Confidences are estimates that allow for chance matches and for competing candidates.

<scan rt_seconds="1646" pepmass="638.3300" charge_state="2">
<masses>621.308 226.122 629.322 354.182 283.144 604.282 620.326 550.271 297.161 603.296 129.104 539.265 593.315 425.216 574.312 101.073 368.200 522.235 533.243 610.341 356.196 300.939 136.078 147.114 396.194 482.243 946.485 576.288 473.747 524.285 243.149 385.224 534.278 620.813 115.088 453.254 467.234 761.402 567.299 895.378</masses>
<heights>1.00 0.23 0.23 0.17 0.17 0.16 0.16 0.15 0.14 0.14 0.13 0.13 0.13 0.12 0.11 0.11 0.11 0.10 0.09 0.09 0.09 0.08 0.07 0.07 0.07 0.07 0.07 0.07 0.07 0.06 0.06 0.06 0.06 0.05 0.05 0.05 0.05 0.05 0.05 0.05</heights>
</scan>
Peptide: not identified

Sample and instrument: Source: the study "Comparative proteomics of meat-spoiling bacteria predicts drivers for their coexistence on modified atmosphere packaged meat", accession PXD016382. The sample: material: bacterial cells; medium: meat simulation medium; time: exponential growth phase. Cleaved with trypsin. Measured on Q Exactive HF-X (HCD).